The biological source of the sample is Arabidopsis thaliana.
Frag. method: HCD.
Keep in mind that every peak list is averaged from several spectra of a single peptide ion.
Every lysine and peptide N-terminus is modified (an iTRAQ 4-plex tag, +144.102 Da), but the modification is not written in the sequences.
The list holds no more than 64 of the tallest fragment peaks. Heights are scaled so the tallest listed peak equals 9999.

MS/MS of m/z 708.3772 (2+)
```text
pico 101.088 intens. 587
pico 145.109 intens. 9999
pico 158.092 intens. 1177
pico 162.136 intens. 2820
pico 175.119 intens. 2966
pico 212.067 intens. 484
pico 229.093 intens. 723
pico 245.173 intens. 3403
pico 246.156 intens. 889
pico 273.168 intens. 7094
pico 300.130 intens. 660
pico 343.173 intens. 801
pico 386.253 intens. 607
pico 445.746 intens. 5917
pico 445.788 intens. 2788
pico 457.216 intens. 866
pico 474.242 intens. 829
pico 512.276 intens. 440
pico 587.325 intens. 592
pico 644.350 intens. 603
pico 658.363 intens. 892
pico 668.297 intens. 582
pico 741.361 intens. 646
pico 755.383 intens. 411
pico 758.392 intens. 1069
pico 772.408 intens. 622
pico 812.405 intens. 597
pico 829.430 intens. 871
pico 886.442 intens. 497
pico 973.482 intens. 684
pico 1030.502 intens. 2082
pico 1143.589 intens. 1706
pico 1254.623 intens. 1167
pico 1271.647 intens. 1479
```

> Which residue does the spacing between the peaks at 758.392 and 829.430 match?
The residue matching the gap of 71.038 is alanine (A), residue mass 71.037.

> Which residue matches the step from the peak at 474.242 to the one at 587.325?
gap=113.083; residue=leucine or isoleucine (L/I); residue mass=113.084

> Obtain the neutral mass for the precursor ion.
The neutral mass is 1414.740 Da, from (m/z − 1.00728) × 2.

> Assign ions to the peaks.
y1 = 175.119 | y2 = 246.156 | y4 = 474.242 | y5 = 587.325 | y6 = 658.363 | y7 = 772.408 | y8 = 886.442 | y9 = 973.482 | y10 = 1030.502 | y11 = 1143.589 | b1 = 273.168 | b2 = 386.253 | b5 = 644.350 | b6 = 758.392 | b7 = 829.430 | y1-NH3 = 158.092 | y3-NH3 = 343.173 | y4-NH3 = 457.216 | y7-NH3 = 755.383 | b6-NH3 = 741.361 | b7-NH3 = 812.405 | a1 = 245.173 | int(NN) = 229.093 | int(NNA) = 300.130 | whole tag = 145.109

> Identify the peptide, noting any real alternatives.
QLGSNNALNNAR
How sure: 0.99

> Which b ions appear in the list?
b1, b2, b5, b6 and b7.